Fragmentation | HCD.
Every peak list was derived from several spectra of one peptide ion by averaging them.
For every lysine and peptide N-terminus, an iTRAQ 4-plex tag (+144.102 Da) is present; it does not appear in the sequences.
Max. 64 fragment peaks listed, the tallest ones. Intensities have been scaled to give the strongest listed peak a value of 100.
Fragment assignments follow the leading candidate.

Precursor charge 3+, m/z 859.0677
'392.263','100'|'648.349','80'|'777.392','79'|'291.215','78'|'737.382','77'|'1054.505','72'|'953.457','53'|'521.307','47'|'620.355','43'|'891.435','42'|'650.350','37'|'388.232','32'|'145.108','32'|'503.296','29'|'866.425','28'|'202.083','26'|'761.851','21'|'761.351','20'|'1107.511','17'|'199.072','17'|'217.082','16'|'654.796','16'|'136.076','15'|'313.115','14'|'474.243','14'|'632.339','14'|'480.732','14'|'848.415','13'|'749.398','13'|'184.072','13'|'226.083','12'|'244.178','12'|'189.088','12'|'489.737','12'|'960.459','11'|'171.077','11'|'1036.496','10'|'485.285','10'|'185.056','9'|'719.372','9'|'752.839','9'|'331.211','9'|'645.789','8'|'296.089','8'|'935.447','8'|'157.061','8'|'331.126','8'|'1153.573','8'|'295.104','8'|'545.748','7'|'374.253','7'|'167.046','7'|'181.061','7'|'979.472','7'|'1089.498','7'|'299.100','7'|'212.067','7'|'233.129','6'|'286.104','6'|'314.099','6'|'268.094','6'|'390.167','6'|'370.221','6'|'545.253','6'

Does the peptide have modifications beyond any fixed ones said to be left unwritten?
The answer is no.

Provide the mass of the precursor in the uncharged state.
The calculation (m/z − 1.00728) × 3 returns 2574.181 Da.

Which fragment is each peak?
y1 +K (291.22), y2 +T (392.26), y3 +E (521.31), y4 +E (650.35), y5 +S (737.38), y6 +E (866.43), y7 +S (953.46), y8 +T (1054.51), y9 +V (1153.57), b1 +V (244.18), b2 +S (331.21), b3 +G (388.23), b4 +P (485.29), b5 +Y (648.35), b6 +E (777.39), b7 +N (891.44), b9 +SE (1107.51), y2-H2O (374.25), y3-H2O (503.30), y4-H2O (632.34), y5-H2O (719.37), y6-H2O (848.42), y7-H2O (935.45), y8-H2O (1036.50), b3-H2O (370.22), b8-H2O (960.46), b9-H2O (1089.50), a5 (620.36), a6 (749.40), internal-TS-H2O (171.08), internal-NS-H2O (184.07), internal-TS (189.09), internal-SE-H2O (199.07), internal-NS (202.08), internal-SE (217.08), internal-ENS-H2O (313.12), internal-ENS (331.13), internal-PYE (390.17), Y immonium (136.08), tag ion (145.11)

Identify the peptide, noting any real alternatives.
VSGPYENSENSNVTSESEETK
Est. probability: 0.99
Not ruled out: none

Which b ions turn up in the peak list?
b1, b2, b3, b4, b5, b6, b7 and b9.

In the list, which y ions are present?
y1, y2, y3, y4, y5, y6, y7, y8 and y9.

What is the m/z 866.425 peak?
That's y6 at m/z 866.425, in other words the last 6 residues (ESEETK), charge 1+.